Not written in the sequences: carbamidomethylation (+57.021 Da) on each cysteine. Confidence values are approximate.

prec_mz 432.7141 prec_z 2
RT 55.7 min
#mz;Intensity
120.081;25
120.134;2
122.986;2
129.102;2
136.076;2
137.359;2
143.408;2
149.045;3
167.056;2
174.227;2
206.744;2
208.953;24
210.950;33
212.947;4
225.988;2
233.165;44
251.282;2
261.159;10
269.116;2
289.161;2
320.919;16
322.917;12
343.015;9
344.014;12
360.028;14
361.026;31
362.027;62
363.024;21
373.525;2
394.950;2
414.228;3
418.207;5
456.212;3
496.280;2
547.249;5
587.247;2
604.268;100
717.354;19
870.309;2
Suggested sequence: FLGEENR
Estimated probability: 99%
Modifications: none
Theoretical neutral mass: 863.4137 Da
Intensity explained: 43%
From protein: Cytochrome b-c1 complex subunit 2, mitochondrial (QCR2, P07257)
Observed mass: 863.414 Da
Peptide ends: one end was not made by the enzyme
Residues the ladder does not order: N6-R7
Assigned peaks: 289.16 [y2]; 418.21 [y3]; 547.25 [y4]; 604.27 [y5]; 717.35 [y6]; 261.16 [b2]; 587.25 [y5-17]; 233.17 [a2]; 120.08 [F immonium]

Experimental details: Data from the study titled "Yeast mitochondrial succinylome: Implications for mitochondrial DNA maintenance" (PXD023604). Sampled organism(s): Saccharomyces cerevisiae. The sample: material: mitochondria (mitoplasts); genotype: wild type; extract: anti-succinyllysine enrichment. Proteins were cut into peptides with trypsin. Instrument: LTQ Orbitrap Elite, HCD.